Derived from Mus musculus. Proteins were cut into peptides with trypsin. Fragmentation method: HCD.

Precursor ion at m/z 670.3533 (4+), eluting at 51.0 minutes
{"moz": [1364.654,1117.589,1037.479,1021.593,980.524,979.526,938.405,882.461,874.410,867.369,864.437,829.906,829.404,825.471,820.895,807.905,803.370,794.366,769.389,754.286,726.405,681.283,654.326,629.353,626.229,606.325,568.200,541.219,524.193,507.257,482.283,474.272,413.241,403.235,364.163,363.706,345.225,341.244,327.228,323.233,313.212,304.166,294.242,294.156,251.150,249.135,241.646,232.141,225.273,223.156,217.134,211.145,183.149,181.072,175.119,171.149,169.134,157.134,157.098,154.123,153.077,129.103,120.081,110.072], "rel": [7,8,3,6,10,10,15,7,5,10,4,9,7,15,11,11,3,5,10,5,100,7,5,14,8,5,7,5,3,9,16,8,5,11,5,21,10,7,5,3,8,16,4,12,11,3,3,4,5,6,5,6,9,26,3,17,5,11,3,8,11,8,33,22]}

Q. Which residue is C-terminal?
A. Arginine [R].

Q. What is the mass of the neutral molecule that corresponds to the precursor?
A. With 1.00728 as the proton mass, (m/z − 1.00728) × 4 = 2677.384 Da.

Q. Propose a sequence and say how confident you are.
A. (+43.01)-HISC(+57.02)PLLILHAEDDPVVPFHLGR (good, 90%)

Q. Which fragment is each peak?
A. 726.405 is y6; 120.081 is Imm-F; 181.072 is b1; 110.072 is Imm-H; 363.706 is y6^2+; 482.283 is y4; 825.471 is y7; 629.353 is y5; 294.156 is b2; 153.077 is a1; 251.150 is internal LH; 345.225 is y3; 183.149 is internal PL-CO; 829.906 is b14^2+ 13C; 829.404 is b14^2+; 211.145 is internal PL; 1021.593 is y9; 223.156 is internal LH-CO; 541.219 is b4; 413.241 is y7^2+; 232.141 is y2; 864.437 is b7; 241.646 is y4^2+; 175.119 is y1

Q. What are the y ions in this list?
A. y1, y2, y3, y4, y5, y6, y7 and y9.

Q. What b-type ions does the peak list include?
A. b1, b2, b4, b7 and b14.

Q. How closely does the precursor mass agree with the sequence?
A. The error is +1.6 ppm relative to the theoretical m/z of 670.3522.